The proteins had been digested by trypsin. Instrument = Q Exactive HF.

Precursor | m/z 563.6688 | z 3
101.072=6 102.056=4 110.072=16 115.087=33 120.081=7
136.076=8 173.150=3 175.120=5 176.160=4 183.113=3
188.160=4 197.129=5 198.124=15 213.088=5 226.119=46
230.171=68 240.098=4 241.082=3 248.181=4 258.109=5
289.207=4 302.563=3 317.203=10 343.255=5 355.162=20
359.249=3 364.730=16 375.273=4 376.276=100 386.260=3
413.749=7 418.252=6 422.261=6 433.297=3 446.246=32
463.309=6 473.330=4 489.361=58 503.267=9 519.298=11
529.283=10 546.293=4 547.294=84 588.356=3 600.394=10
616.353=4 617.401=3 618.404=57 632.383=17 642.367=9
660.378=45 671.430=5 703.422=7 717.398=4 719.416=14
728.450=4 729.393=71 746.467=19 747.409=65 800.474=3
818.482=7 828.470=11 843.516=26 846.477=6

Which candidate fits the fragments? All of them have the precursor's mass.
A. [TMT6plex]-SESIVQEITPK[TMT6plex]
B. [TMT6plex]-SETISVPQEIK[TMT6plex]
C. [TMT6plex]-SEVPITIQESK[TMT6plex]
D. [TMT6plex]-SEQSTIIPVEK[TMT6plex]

Best fit: B
Matching b and y ions: 4 for A, 12 for B, 5 for C and 3 for D.

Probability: 0.99
What each peak is: 376.276 (y1) | 489.361 (y2) | 618.404 (y3) | 746.467 (y4) | 843.516 (y5) | 422.261 (y5²⁺) | 317.203 (b1) | 446.246 (b2) | 547.294 (b3) | 660.378 (b4) | 747.409 (b5) | 846.477 (b6) | 359.249 (y1-NH3) | 600.394 (y3-H2O) | 728.450 (y4-H2O) | 364.730 (y4-H2O²⁺) | 413.749 (y5-NH3²⁺) | 529.283 (b3-H2O) | 642.367 (b4-H2O) | 729.393 (b5-H2O) | 828.470 (b6-H2O) | 289.207 (a1) | 418.252 (a2) | 519.298 (a3) | 632.383 (a4) | 719.416 (a5) | 818.482 (a6) | 197.129 (internal-VP) | 198.124 (internal-PQ-CO) | 226.119 (internal-PQ) | 240.098 (internal-QE-H2O) | 258.109 (internal-QE) | 355.162 (internal-PQE) | 101.072 (imm(Q)) | 102.056 (imm(E)) | 230.171 (intact tag)